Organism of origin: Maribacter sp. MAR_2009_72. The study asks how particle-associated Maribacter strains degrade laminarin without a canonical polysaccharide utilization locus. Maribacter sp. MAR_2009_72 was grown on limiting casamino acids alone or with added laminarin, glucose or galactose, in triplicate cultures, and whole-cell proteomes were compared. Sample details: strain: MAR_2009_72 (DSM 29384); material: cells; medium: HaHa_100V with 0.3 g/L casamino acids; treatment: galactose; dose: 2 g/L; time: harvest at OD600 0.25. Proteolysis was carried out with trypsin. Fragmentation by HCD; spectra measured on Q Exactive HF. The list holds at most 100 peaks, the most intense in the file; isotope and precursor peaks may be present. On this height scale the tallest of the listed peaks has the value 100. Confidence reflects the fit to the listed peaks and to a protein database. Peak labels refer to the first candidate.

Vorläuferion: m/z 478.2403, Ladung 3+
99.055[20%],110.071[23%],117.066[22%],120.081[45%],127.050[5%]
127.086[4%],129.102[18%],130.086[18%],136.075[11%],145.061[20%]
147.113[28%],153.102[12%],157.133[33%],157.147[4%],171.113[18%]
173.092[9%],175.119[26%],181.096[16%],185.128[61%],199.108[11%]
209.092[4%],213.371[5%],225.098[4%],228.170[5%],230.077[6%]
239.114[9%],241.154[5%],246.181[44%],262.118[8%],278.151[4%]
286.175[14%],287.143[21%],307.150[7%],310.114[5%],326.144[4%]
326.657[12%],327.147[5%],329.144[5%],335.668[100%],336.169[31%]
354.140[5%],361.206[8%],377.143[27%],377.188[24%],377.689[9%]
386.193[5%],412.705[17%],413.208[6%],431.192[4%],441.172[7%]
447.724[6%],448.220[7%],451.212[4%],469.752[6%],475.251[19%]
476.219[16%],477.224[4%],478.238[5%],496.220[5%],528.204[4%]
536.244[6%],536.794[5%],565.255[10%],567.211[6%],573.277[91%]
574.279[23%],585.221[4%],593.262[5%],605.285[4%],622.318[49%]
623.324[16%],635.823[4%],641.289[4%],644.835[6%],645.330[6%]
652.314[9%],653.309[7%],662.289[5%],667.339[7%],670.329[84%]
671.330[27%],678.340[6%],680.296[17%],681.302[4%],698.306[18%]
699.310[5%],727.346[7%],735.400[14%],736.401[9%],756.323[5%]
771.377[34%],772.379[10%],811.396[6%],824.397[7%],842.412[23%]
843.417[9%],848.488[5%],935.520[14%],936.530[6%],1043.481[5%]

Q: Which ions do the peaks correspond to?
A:
y1 +K	147.113
y2 +V	246.181
y3 +D	361.206
y4 +N	475.251
y5 +F	622.318
y6 +I	735.400
y7 +L	848.488
y8 +S	935.520
y9^2+ +H	536.794
y11^2+ +DT	644.835
b2 +GS	145.061
b6	585.221
b7 +L	698.306
b8 +I	811.396
y1-H2O	129.102
y1-NH3	130.086
y2-H2O	228.170
y5-NH3	605.285
y11-H2O^2+	635.823
b2-H2O	127.050
b6-H2O	567.211
b7-H2O	680.296
a2	117.066
prec^3+	478.238
THS internal	326.144
NDV internal	329.144
DTH internal	354.140
FND internal	377.143
SDTH internal	441.172
imm(H)	110.071
imm(F)	120.081
y5 13C	623.324
b7-H2O 13C	681.302
b7 13C	699.310
y6 13C	736.401
y8 13C	936.530

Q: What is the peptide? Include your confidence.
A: GSDTHSLIFNDVK
Conf.: 0.99
Likely co-fragmented peptide: IATPPWDR [z=2] - y1 175.119, b2 185.128, b3 286.175, y4 573.277, y5 670.329, y6 771.377, y7 842.412